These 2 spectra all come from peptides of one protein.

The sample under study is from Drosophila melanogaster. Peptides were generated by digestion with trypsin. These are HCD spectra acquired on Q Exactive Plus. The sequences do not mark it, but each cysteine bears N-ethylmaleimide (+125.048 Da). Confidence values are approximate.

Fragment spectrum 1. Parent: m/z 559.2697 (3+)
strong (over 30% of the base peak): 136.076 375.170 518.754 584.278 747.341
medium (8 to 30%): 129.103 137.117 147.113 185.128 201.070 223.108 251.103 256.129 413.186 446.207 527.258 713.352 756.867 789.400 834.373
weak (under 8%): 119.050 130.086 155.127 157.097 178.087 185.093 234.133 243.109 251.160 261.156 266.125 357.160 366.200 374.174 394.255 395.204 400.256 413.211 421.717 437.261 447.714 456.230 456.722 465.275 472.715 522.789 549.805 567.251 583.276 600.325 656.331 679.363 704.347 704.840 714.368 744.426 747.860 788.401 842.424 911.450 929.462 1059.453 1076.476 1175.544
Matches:
1. YSNK[Label:13C(6)15N(2)]VNQSYGNNNR[Label:13C(6)15N(4)] [high, 99%]
Peak labels: imm(Y) at 136.076; y1 at 185.128; a2 at 223.108; internal NQ at 243.109; b2 at 251.103; internal NK[Label:13C(6)15N(2)] at 251.160; y6(2+) at 374.174; y3-H2O at 395.204; y3 at 413.211; b7(2+) at 421.717; internal SNK[Label:13C(6)15N(2)]V at 437.261; b8-H2O(2+) at 456.230; b8-NH3(2+) at 456.722; y8-H2O(2+) at 472.715; y4 at 527.258; y5-NH3 at 567.251; y5 at 584.278; b5 at 600.325; y11(2+) at 656.331; y12-H2O(2+) at 704.347; y12-NH3(2+) at 704.840; y12(2+) at 713.352; b6 at 714.368; y6 at 747.341; y13-H2O(2+) at 747.860; y13(2+) at 756.867; y7 at 834.373; b7 at 842.424; b8-H2O at 911.450; b8 at 929.462; y9-NH3 at 1059.453; y9 at 1076.476; y10 at 1175.544

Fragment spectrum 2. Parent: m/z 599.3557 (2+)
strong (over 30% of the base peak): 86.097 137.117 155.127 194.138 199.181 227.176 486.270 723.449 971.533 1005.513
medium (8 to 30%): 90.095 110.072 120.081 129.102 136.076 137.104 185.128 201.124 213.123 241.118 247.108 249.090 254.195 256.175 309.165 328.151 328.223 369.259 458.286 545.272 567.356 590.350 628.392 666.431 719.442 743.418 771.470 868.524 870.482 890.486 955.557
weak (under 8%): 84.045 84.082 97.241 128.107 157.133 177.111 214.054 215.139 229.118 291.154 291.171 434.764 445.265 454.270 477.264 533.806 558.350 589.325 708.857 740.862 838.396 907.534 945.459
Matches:
1. LLTM[Oxidation]GPTVITK[Label:13C(6)15N(2)] [high, 99%]
Peak labels: imm(L/I) at 86.097; y1-H2O at 137.117; y1 at 155.127; a2 at 199.181; internal TV at 201.124; internal LT at 215.139; b2 at 227.176; internal TM[Oxidation] at 249.090; y2 at 256.175; b3 at 328.223; y3 at 369.259; y9-CH4SO(2+) at 454.270; y9-H2O(2+) at 477.264; y9(2+) at 486.270; y10-H2O(2+) at 533.806; prec-CH4SO(2+) at 567.356; prec-H2O(2+) at 590.350; y6 at 666.431; y7 at 723.449; y8 at 870.482; y9-CH4SO at 907.534; y9 at 971.533

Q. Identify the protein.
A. Apoptosis inhibitor 5 homolog (cass, Q9V431).

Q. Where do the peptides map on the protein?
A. LLTMGPTVITK (161-171), YSNKVNQSYGNNNR (499-512).

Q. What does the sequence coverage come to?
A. The peptides cover 25 of the 536 residues, i.e. 5%.